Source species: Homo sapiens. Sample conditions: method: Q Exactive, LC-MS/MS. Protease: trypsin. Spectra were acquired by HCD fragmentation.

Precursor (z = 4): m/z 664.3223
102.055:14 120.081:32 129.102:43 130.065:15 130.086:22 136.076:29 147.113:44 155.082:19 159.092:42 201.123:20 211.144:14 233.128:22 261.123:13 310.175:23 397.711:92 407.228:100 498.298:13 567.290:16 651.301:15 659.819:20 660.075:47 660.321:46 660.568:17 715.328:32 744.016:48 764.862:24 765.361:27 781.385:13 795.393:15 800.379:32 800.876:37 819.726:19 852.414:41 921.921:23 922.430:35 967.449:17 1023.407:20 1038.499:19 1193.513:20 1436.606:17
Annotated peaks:
  147.113 y1 +K
  310.175 y2 +Y
  407.228 y3 +P
  651.301 y5 +ED
  715.328 y11++
  764.862 y12++ +V
  800.379 y13++ +A
  921.921 y15++ +GW
  129.102 y1-H2O
  130.086 y1-NH3
  967.449 y8-NH3
  567.290 b5-NH3
  795.393 b7-NH3
  397.711 b7-H2O++
  852.414 b8-NH3
  1038.499 b9-NH3
  659.819 p-H2O++++
  660.075 p-NH3++++
  233.128 internal PY-CO
  261.123 internal PY
  102.055 Imm-E
  136.076 Imm-Y
  159.092 Imm-W
  660.321 p-NH3++++ iso1
  660.568 p-NH3++++ iso2
  765.361 y12++ iso1
  800.876 y13++ iso1
  922.430 y15++ iso1
First choice: QADIRIN[Deamidated]GWAVEC[Carbamidomethyl]RVYAEDPYK, fairly confident, 90%
Modifications: deamidation on N7 and carbamidomethylation on C13; Theoretical neutral mass: 2653.2595 Da; Precursor error: +0.2 ppm; Share of listed intensity explained: 78%; Protein match: Propionyl-CoA carboxylase alpha chain, mitochondrial (PCCA, P05165); Position in protein: 386-407; Taxon: Homo sapiens; Order not shown by the fragments: Q1-N7, G8-W9, E12-A17, E18-D19